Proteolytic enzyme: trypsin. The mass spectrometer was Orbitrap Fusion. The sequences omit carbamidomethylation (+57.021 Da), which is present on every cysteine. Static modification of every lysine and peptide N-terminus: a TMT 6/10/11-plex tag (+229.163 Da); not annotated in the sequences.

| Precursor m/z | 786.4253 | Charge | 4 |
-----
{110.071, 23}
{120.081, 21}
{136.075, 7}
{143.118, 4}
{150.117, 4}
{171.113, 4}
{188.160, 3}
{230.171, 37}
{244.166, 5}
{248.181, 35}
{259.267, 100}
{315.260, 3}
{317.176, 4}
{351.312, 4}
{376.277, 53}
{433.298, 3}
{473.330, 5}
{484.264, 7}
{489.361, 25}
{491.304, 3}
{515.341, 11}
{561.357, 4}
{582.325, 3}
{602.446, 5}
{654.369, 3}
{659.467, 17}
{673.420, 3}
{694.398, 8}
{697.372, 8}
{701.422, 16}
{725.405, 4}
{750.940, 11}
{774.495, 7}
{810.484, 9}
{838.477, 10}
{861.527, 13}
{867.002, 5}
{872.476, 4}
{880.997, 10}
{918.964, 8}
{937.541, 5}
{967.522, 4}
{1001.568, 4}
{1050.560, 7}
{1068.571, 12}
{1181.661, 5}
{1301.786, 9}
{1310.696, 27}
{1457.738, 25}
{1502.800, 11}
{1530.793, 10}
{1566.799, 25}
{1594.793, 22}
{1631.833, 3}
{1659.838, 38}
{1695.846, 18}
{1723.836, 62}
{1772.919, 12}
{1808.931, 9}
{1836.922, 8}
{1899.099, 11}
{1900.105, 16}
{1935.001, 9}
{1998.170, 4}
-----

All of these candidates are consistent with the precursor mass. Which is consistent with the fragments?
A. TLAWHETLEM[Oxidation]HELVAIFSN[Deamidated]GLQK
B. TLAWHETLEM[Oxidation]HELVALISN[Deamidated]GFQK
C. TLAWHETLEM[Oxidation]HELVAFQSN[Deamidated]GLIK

C fits best.

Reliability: 0.99
Identified fragments: 110.071 immonium H | 120.081 immonium F | 143.118 int VA-CO | 171.113 int VA | 230.171 whole tag | 376.277 y_1 | 484.264 b_6++ | 489.361 y_2 | 515.341 b_3 | 582.325 b_8-H2O++ | 602.446 y_3 | 659.467 y_4 | 701.422 b_4 | 774.495 y_5 | 810.484 a_5 | 838.477 b_5 | 861.527 y_6 | 918.964 b_13++ | 967.522 b_6 | 1050.560 b_7-H2O | 1068.571 b_7 | 1181.661 b_8 | 1310.696 b_9 | 1457.738 b_10 | 1530.793 b_11-CH4SO | 1566.799 a_11 | 1594.793 b_11 | 1659.838 b_12-CH4SO | 1695.846 a_12 | 1723.836 b_12 | 1772.919 b_13-CH4SO | 1808.931 a_13 | 1836.922 b_13